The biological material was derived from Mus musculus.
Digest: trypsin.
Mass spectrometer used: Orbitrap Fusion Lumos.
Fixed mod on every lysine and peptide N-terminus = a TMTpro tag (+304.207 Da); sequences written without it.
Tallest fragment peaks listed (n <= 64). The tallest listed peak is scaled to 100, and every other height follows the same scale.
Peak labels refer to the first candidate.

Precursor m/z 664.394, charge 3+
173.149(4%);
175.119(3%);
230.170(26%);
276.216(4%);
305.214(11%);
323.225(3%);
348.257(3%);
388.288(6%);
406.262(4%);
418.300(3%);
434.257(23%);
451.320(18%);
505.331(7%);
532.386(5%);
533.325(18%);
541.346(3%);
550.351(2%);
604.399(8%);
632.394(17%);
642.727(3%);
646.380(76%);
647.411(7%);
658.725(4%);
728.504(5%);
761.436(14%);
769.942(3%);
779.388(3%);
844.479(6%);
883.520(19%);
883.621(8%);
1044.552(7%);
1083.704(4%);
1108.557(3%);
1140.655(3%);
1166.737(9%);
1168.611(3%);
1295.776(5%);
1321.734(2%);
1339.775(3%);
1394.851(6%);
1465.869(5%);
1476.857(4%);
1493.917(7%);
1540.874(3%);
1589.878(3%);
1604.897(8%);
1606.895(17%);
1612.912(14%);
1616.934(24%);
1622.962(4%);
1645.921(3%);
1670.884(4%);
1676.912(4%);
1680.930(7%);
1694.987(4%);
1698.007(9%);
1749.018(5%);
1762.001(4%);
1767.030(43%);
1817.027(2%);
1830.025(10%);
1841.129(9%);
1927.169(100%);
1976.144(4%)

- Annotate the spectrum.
  m/z 451.320: y1
m/z 883.621: y2
m/z 1083.704: y4
m/z 434.257: b1
m/z 533.325: b2
m/z 632.394: b3
m/z 761.436: b4
m/z 1108.557: b7
m/z 1166.737: y5-CH4SO
m/z 1295.776: y6-CH4SO
m/z 1394.851: y7-CH4SO
m/z 1493.917: y8-CH4SO
m/z 844.479: b5-CH4SO
m/z 1044.552: b7-CH4SO
m/z 1476.857: b8-CH4SO
m/z 406.262: a1
m/z 505.331: a2
m/z 604.399: a3
m/z 658.725: parent-NH3+++
m/z 305.214: intact tag

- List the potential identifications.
  EVVEM(+15.99)AEKK
Probability correct: 99%
Could also be: -